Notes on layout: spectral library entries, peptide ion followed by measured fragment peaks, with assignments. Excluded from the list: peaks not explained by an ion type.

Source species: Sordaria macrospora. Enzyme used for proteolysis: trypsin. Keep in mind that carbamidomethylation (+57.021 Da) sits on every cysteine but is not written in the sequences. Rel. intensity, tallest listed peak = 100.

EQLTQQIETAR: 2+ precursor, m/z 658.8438
101.070 5 Q immonium
102.055 13 a(1)
175.119 16 y(1)
187.143 7 LT-28 internal
197.129 3 LT-18 internal
215.139 16 LT internal
230.113 11 a(2)
240.097 54 b(2)-18
241.082 10 b(2)-17
243.134 4 IE internal
246.156 10 y(2)
257.124 2 QQ internal
258.108 44 b(2)
347.203 26 y(3)
353.182 23 b(3)-18
354.168 3 b(3)-17
358.173 6 TQQ internal
371.191 8 b(3)
454.229 22 b(4)-18
476.245 44 y(4)
521.286 3 y(9)-18^2
582.287 4 b(5)-18
589.330 47 y(5)
699.382 12 y(6)-18
700.355 11 y(6)-17
710.348 6 b(6)-18
717.388 67 y(6)
827.429 12 y(7)-18
828.422 14 y(7)-17
845.444 65 y(7)
928.485 3 y(8)-18
946.493 100 y(8)
1041.558 2 y(9)-18
1059.577 64 y(9)
Confidence in the match: almost certain, 99%

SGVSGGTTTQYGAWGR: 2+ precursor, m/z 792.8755
145.061 9 b(2)
175.119 8 y(1)
187.108 11 VS internal
202.082 4 SGG internal
216.134 3 a(3)
226.119 5 b(3)-18
232.141 34 y(2)
244.129 31 b(3)
303.130 5 SGGT internal
313.150 13 b(4)-18
331.161 15 b(4)
360.189 4 a(5)
370.171 4 b(5)-18
388.181 4 b(5)
417.208 5 a(6)
418.221 36 y(3)
427.193 7 b(6)-18
445.201 4 b(6)
489.255 16 y(4)
528.237 8 b(7)-18
546.279 66 y(5)
629.287 7 b(8)-18
662.306 4 y(13)-18^2
709.343 78 y(6)
783.864 4 precursor-18^2
820.370 9 y(7)-17
837.398 57 y(7)
938.453 95 y(8)
1021.483 3 y(9)-18
1039.494 90 y(9)
1140.544 43 y(10)
1197.566 57 y(11)
1236.580 11 y(12)-18
1254.583 97 y(12)
1323.615 16 y(13)-18
1341.620 100 y(13)
Confidence in the match: almost certain, 99%

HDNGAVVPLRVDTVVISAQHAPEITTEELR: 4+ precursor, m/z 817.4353
253.093 9 b(2)
288.203 4 y(2)
349.126 2 b(3)-18
367.137 1 b(3)
417.248 1 y(3)
495.191 2 b(5)
594.262 3 b(6)
647.334 1 y(5)
693.331 4 b(7)
748.382 4 y(6)
861.466 5 y(7)
990.504 2 y(8)
1005.552 1 y(28)^3
1087.562 100 y(9)
1158.600 24 y(10)
1273.664 4 b(12)
1295.657 13 y(11)
1374.708 2 b(13)
1572.851 18 b(15)
1633.862 12 precursor^2
1685.941 10 b(16)
1754.948 4 b(17)-18
1772.964 5 b(17)
1825.981 10 b(18)-18
1944.062 3 a(19)
1954.038 3 b(19)-18
1972.059 29 b(19)
2092.098 4 b(20)-17
2109.119 22 b(20)
2162.141 2 b(21)-18
2180.149 30 b(21)
Confidence in the match: almost certain, 99%

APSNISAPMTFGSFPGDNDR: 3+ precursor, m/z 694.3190
175.119 12 y(1)
205.097 2 FG internal
221.129 2 TF-28 internal
229.101 1 PM internal
249.123 1 TF internal
281.124 1 PSN-18 internal
299.134 3 PSN internal
330.148 2 PMT internal
337.148 22 y(6)^2
404.188 13 y(3)
410.686 1 y(7)^2
455.263 2 a(5)
466.229 1 b(5)-17
483.257 7 b(5)
499.177 2 PGDND internal
519.214 3 y(4)
552.274 3 b(6)-18
570.285 4 b(6)
576.235 13 y(5)
623.310 6 b(7)-18
624.299 6 b(7)-17
641.324 17 b(7)
655.279 3 y(6)-18
656.265 4 y(6)-17
673.290 100 y(6)
711.805 1 y(13)-18^2
820.358 9 y(7)
852.386 2 b(9)-17
869.416 7 b(9)
907.390 11 y(8)
946.398 4 y(9)-18
952.454 15 b(10)-18
953.438 2 b(10)-17
964.410 26 y(9)
970.464 10 b(10)
1194.521 2 y(11)-18
1212.532 2 y(11)
1243.582 8 b(13)-18
Confidence in the match: almost certain, 99%

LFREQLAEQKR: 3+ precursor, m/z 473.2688
102.055 7 E immonium
120.081 18 F immonium
175.119 24 y(1)
201.088 2 AE internal
207.627 5 y(3)-17^2
233.165 8 a(2)
271.655 7 y(4)-18^2
303.215 8 y(2)
337.685 6 b(5)^2
414.245 5 y(3)-17
431.272 26 y(3)
528.298 2 b(4)-18
542.305 7 y(4)-18
543.287 4 y(4)-17
546.304 5 b(4)
560.314 55 y(4)
561.277 8 FREQ internal
570.814 7 y(9)-17^2
613.338 4 y(5)-18
614.323 6 y(5)-17
631.352 79 y(5)
643.852 3 y(10)-18^2
644.345 13 y(10)-17^2
646.368 12 a(5)
657.339 4 b(5)-17
674.362 65 b(5)
744.433 11 y(6)
759.455 40 a(6)
770.418 2 b(6)-17
787.447 19 b(6)
841.460 2 b(7)-17
858.487 9 b(7)
987.520 4 b(8)
1157.637 33 y(9)
1304.707 100 y(10)
Confidence in the match: almost certain, 99%